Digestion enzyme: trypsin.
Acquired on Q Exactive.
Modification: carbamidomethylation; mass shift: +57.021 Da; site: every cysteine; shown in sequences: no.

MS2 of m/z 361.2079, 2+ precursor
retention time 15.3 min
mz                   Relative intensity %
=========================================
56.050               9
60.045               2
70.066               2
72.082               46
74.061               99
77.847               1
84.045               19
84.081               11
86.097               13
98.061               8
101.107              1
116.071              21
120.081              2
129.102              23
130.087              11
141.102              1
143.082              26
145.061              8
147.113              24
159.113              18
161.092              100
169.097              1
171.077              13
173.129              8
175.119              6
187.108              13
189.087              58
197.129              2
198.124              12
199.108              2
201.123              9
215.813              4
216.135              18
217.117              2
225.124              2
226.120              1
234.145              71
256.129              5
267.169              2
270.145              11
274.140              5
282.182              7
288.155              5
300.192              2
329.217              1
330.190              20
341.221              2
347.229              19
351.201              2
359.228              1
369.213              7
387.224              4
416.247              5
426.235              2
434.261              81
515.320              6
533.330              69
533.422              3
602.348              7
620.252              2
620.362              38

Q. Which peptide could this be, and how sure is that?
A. TSVSLSK
ID confidence: 99%
Lower-ranked matches: nothing close

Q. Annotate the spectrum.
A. 147.113 is y1, 234.145 is y2, 347.229 is y3, 434.261 is y4, 533.330 is y5, 267.169 is y5++, 620.362 is y6, 189.087 is b2, 288.155 is b3, 129.102 is y1-H2O, 130.087 is y1-NH3, 216.135 is y2-H2O, 217.117 is y2-NH3, 329.217 is y3-H2O, 416.247 is y4-H2O, 515.320 is y5-H2O, 602.348 is y6-H2O, 171.077 is b2-H2O, 270.145 is b3-H2O, 74.061 is a1, 161.092 is a2, 159.113 is int. SV-CO, 169.097 is int. SV-H2O, 173.129 is int. SL-CO, 187.108 is int. SV, 201.123 is int. SL, 256.129 is int. SVS-H2O, 274.140 is int. SVS, 282.182 is int. VSL-H2O, 300.192 is int. VSL, 387.224 is int. SVSL, 60.045 is Imm-S, 72.082 is Imm-V, 84.081 is Imm-K-NH3, 86.097 is Imm-L/I, 101.107 is Imm-K

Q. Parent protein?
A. Tellurium resistance protein (FRAAL5064, Q0RFN7), residues 5 to 11.